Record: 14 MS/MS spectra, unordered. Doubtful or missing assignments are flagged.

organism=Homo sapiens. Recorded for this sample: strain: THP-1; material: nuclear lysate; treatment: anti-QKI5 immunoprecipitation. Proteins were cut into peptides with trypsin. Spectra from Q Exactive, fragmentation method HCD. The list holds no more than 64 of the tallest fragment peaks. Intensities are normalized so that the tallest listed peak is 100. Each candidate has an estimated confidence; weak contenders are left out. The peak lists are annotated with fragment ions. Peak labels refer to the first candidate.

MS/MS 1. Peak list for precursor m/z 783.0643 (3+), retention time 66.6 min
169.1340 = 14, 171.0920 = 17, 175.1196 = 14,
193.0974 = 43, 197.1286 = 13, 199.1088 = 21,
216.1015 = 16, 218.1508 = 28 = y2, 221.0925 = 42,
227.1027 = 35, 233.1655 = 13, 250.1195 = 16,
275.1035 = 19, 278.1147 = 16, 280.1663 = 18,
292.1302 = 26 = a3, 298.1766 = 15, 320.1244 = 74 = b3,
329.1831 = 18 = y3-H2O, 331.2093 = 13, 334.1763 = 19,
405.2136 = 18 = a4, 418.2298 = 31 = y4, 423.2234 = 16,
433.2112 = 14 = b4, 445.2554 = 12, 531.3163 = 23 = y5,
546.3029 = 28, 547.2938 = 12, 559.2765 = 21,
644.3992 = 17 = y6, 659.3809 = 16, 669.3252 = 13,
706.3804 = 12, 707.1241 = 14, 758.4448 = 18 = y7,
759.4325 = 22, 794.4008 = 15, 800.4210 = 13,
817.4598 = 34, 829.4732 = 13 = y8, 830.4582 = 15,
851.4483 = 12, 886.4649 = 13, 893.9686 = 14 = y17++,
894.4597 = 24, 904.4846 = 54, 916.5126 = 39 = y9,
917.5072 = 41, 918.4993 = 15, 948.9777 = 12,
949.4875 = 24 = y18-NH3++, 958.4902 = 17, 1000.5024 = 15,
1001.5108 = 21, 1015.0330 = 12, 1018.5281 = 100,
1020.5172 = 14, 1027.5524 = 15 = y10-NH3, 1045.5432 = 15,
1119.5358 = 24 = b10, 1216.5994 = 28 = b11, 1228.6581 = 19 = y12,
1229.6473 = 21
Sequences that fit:
1. N[Deamidated]GFIQSLKDDPSQSANLLAEAK | 95%
Modifications: deamidation on N1; Matched intensity: 31%; Cleavages seen: 12 of 21; Stretches of unproven order: N1-F3, S6-D10, S12-Q13, A19-E20, A21-K22

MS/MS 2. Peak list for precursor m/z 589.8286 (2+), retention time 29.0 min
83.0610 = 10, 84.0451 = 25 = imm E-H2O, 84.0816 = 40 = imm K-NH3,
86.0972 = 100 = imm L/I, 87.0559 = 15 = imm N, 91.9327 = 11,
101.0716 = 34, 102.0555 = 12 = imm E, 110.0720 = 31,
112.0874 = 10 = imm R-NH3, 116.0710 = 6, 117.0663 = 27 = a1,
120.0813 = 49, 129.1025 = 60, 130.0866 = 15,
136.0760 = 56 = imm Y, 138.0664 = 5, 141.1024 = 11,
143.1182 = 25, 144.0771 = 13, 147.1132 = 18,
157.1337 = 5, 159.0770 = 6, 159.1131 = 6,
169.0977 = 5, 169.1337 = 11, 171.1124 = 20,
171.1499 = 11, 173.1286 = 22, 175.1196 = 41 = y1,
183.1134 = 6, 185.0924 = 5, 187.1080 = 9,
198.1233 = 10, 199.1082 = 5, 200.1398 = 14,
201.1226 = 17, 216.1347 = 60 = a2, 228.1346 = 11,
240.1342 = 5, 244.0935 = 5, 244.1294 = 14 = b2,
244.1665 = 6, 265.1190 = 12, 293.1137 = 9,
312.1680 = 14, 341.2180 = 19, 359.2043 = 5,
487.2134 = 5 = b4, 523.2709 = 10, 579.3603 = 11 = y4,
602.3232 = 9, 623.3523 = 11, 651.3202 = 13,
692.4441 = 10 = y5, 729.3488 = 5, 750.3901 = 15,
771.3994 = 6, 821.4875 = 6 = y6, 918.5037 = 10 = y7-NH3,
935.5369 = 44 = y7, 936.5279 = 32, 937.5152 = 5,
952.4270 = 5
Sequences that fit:
1. [Carbamidomethyl]-SVNELIYKR | 45%

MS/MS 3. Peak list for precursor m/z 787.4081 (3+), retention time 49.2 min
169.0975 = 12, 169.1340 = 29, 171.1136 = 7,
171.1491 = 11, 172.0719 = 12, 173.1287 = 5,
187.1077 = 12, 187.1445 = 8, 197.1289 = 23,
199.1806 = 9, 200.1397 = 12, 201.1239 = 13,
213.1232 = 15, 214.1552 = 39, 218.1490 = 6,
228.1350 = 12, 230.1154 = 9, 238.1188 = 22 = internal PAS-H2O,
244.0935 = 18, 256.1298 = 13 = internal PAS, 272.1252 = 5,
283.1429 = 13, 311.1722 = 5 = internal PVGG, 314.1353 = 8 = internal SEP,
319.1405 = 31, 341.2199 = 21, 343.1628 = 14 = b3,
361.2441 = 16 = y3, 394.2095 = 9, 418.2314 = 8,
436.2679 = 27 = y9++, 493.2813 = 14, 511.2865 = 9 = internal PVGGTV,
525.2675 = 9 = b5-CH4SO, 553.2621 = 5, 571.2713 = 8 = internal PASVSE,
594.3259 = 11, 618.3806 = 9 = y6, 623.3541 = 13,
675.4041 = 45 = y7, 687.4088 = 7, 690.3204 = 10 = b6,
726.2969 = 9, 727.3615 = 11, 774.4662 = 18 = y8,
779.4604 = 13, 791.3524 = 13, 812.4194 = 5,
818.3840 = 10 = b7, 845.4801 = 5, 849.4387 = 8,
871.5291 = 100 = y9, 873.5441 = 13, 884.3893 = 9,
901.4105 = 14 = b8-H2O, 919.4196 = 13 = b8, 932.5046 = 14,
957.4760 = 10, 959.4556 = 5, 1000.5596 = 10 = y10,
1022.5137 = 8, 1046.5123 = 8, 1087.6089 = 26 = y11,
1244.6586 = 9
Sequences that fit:
1. [Carbamyl]-ADIVM[Oxidation]TQTPASVSEPVGGTVTIK | 80%

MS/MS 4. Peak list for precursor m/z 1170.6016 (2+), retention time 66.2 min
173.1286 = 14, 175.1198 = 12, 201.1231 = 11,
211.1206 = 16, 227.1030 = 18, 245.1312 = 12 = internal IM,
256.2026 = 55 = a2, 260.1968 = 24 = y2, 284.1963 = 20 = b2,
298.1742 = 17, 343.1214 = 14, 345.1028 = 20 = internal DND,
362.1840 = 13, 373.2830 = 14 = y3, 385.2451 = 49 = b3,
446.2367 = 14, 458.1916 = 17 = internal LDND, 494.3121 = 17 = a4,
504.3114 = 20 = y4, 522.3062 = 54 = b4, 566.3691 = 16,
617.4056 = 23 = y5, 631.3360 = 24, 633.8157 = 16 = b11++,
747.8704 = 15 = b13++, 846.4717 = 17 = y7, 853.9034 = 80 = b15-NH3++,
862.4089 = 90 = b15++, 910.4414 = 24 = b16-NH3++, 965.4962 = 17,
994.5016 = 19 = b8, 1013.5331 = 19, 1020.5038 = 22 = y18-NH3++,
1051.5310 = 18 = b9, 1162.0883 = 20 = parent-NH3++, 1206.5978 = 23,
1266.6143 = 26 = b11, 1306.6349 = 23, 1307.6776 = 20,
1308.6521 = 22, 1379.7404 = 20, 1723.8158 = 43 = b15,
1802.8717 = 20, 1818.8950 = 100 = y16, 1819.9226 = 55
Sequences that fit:
1. [Carbamidomethyl]-IITHPNFNGNTLDNDIMLIK | 65%

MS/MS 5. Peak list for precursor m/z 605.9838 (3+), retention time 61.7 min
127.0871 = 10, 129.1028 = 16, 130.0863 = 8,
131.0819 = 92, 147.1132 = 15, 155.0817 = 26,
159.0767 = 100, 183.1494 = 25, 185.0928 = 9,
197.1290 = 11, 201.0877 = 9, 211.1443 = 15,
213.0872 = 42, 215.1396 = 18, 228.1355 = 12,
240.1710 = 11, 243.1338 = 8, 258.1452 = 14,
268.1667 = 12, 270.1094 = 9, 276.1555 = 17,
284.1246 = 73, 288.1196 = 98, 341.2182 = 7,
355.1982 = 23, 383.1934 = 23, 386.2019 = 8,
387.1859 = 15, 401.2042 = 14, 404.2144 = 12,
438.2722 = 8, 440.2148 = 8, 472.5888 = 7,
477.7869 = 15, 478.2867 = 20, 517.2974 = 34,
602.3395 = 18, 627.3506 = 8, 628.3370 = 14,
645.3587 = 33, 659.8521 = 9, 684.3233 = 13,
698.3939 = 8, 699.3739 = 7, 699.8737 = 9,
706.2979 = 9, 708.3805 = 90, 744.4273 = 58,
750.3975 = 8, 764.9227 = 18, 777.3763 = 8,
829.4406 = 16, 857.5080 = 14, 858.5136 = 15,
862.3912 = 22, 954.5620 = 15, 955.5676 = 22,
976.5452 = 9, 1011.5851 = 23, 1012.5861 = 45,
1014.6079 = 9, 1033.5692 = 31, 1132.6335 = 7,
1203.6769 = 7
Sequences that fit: no peptide assigned

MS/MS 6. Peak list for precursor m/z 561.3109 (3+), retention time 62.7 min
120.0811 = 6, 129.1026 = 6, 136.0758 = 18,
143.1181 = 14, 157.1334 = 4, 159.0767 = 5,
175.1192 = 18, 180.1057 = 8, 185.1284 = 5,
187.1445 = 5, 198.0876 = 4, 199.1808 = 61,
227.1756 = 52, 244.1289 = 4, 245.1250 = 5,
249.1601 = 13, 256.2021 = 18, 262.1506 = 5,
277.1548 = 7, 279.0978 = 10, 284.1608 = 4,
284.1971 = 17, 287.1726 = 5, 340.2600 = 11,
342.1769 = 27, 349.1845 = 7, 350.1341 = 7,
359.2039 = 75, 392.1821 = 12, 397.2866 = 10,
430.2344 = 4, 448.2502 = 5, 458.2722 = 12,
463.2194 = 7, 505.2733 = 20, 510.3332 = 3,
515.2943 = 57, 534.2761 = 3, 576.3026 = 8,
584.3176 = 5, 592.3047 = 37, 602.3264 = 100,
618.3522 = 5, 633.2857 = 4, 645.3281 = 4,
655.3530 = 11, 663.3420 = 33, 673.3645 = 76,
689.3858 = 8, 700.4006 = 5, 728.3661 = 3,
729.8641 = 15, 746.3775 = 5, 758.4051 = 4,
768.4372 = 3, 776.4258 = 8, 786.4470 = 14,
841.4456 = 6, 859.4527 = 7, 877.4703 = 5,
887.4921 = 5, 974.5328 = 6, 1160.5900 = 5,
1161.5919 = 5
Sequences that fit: none found

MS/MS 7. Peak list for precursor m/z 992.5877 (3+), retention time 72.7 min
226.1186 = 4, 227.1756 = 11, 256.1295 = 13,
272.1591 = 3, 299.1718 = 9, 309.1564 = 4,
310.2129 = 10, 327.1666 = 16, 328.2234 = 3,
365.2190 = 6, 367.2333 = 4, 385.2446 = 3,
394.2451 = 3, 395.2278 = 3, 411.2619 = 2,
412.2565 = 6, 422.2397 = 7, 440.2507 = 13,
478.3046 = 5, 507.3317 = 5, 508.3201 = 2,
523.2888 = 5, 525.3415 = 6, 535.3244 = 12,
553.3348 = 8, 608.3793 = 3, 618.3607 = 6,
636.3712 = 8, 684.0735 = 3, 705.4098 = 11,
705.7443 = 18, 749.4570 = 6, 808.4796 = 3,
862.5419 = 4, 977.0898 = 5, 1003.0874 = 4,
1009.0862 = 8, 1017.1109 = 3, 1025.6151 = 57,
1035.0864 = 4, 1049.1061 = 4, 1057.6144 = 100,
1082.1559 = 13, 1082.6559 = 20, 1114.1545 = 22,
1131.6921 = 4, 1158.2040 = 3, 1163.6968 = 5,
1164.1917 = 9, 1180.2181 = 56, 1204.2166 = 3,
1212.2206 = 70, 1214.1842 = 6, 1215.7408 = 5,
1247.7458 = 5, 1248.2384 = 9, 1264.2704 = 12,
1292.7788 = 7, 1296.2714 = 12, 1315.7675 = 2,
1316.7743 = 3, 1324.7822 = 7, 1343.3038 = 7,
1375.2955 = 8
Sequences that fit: unassigned

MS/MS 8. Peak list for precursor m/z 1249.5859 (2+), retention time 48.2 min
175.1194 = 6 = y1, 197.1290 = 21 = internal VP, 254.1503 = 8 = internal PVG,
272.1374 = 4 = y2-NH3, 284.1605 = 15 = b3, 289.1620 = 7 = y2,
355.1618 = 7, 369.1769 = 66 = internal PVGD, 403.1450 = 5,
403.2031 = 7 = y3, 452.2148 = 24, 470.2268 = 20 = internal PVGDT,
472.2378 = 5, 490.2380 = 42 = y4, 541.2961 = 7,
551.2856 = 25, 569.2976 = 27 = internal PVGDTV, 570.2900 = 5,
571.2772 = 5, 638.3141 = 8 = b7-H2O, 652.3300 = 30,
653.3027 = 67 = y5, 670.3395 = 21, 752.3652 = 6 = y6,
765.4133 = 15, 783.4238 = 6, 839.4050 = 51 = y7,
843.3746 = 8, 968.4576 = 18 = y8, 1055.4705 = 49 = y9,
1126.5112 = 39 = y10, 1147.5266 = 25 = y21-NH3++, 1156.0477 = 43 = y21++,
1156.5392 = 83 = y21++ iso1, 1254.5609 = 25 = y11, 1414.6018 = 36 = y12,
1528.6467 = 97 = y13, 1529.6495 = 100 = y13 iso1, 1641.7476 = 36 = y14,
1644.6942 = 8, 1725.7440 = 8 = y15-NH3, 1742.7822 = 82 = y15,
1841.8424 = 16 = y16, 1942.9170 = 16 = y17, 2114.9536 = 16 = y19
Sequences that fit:
1. SVPVGDTVTINC[Carbamidomethyl]QASQ[Deamidated]SVYSNNR as its M+1 isotope | 90%
Modifications: carbamidomethylation on C12 and deamidation on Q16; Matched intensity: 86%; Cleavages seen: 20 of 22; Stretches of unproven order: S1-V2, G5-D6

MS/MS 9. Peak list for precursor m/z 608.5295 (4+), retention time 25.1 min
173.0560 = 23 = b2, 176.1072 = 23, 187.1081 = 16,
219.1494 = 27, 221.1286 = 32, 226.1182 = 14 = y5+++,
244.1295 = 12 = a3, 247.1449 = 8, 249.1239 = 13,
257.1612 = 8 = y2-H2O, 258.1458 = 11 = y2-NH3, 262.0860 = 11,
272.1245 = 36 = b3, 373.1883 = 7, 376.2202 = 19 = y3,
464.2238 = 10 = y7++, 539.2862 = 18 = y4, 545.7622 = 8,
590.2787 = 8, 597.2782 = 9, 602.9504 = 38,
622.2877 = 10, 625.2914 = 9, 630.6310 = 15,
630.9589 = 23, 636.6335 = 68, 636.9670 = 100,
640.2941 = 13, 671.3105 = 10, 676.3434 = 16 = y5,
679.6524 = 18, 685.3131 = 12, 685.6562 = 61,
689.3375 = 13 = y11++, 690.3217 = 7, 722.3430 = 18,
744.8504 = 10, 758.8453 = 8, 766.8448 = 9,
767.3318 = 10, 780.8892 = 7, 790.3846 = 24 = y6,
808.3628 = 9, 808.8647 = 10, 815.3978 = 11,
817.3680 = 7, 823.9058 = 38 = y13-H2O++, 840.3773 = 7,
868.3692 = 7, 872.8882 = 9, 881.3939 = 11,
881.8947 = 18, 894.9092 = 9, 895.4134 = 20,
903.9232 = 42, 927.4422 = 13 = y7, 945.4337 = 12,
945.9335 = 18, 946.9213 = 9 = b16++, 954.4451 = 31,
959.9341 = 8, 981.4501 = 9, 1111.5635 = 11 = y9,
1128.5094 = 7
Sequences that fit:
1. GDVFTC[Carbamidomethyl]SVM[Carbamidomethyl]HEALHNHYTQK | 30%

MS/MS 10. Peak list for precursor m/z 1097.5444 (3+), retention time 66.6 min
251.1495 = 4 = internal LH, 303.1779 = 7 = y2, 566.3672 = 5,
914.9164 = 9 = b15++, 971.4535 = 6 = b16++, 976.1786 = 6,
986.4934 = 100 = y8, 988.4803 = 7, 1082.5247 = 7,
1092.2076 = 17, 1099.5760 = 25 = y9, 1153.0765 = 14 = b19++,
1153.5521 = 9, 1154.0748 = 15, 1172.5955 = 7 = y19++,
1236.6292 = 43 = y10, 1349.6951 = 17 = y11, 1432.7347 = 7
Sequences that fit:
1. ADNKFNKEQQN[Deamidated]AFYEILHLPNLTEEQR | 20%
2. ADN[Deamidated]KFNKEQQNAFYEILHLPNLTEEQR | 15%
3. ADNKFNKEQ[Deamidated]QNAFYEILHLPNLTEEQR | 15%
4. ADNKFNKEQQ[Deamidated]NAFYEILHLPNLTEEQR | 15%
The fragments leave the site open.

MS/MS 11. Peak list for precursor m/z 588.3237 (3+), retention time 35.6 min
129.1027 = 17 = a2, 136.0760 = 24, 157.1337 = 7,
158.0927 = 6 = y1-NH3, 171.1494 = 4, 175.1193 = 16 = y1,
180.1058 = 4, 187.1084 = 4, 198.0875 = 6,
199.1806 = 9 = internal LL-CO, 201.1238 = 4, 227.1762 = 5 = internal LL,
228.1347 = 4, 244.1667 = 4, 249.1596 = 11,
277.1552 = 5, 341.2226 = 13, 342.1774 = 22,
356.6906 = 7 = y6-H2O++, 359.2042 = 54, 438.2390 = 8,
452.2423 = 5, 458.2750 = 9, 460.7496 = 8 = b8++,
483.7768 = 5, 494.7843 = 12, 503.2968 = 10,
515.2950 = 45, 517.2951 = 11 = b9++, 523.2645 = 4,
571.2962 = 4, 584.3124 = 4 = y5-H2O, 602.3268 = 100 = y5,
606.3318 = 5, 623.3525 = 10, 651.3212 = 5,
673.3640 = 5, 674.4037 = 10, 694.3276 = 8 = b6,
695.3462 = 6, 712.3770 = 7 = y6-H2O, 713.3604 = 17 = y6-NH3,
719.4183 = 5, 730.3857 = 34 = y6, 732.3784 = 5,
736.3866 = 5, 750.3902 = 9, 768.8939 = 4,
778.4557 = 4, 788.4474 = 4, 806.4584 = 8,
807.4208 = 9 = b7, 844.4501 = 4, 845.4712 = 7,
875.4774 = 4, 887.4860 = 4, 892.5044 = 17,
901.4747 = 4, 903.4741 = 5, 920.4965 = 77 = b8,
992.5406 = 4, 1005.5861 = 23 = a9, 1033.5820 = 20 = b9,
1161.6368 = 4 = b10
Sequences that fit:
1. VGDDH[Carbamidomethyl]LLLLQGEQLR | 20%
2. [Carbamidomethyl]-VGDDHLLLLQGEQLR | 10%
The fragments leave the site open.

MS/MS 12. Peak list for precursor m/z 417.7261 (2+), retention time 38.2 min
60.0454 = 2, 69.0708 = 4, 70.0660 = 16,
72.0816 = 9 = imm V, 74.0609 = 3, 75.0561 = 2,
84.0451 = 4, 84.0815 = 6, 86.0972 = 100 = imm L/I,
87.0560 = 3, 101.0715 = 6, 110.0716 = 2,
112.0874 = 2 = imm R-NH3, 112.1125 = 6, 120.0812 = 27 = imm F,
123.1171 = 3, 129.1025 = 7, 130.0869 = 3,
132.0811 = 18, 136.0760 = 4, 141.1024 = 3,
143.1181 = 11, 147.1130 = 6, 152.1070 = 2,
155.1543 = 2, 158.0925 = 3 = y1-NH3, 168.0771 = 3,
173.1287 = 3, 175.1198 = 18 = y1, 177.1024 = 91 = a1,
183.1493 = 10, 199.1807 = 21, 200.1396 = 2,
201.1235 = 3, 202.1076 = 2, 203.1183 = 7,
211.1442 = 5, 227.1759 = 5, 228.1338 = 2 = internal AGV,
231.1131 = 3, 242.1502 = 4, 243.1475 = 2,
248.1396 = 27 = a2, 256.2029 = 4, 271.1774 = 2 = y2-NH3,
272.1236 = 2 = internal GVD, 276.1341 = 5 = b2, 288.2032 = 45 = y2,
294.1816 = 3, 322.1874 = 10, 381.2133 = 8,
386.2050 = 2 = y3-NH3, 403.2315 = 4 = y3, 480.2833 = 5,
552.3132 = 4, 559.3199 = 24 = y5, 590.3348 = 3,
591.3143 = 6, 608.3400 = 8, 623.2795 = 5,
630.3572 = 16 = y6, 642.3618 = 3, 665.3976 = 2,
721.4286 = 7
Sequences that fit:
1. [Carbamidomethyl]-FAGVDIR | 90%
Modifications: carbamidomethylation on the N-terminus; Matched intensity: 60%; Cleavages seen: 5 of 6; Stretches of unproven order: G3-V4

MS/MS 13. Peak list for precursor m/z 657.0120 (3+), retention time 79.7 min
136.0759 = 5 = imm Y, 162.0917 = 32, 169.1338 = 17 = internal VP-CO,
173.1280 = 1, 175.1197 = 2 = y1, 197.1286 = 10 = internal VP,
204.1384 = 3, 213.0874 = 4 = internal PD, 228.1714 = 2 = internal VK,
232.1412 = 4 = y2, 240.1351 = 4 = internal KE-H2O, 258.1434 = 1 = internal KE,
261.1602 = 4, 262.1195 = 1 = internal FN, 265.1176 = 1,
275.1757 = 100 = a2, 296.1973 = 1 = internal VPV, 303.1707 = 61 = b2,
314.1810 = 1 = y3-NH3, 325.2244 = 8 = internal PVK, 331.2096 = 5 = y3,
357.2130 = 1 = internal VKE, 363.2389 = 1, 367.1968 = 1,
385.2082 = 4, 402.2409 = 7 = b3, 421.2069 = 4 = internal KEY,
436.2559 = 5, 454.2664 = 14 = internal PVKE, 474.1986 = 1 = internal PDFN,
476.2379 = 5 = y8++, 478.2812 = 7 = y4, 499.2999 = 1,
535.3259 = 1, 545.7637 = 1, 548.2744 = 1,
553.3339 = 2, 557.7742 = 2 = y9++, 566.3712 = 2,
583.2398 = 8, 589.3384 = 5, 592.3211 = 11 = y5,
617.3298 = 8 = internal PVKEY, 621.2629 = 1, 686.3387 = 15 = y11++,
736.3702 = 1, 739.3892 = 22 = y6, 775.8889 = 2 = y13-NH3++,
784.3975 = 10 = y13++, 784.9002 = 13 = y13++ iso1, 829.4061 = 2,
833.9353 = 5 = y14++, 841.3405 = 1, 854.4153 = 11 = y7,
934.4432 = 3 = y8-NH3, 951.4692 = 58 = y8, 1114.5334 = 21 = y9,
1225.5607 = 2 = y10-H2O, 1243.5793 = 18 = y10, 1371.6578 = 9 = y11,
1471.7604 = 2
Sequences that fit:
1. [Delta:H(2)C(2)]-LYVPVKEYPDFNFVGR | 85%
Modifications: an acetaldehyde adduct on the N-terminus; Matched intensity: 85%; Cleavages seen: 13 of 15; Stretches of unproven order: L1-Y2, P4-V5

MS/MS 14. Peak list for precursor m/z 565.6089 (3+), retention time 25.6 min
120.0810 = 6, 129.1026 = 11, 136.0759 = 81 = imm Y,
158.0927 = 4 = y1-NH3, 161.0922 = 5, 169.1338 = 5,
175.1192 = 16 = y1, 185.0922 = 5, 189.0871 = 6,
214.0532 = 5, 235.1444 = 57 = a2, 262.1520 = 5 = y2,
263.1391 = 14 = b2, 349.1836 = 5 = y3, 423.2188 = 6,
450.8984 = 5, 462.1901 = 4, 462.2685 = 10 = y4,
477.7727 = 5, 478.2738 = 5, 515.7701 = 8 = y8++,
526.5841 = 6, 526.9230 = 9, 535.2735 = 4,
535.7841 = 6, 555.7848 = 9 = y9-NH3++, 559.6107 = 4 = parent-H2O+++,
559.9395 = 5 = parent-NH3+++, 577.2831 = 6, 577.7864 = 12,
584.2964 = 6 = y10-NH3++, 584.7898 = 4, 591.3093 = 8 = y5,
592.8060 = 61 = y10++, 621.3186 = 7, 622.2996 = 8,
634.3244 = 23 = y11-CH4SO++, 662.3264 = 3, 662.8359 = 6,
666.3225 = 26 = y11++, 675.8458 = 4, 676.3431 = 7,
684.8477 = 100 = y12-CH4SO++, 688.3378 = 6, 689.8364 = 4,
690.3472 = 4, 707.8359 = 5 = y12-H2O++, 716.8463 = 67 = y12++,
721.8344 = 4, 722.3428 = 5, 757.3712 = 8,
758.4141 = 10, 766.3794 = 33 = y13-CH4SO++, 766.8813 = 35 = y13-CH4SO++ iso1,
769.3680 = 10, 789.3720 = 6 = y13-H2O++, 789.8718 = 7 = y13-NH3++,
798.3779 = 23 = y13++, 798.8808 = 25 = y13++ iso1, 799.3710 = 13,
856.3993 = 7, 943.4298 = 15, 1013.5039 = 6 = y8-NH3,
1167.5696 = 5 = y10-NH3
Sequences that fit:
1. VYTM[Oxidation]GPPRE[Carbamidomethyl]ELSSR | 65%
2. VYTM[Oxidation]GPPREE[Carbamidomethyl]LSSR | 5%
The fragments leave the site open.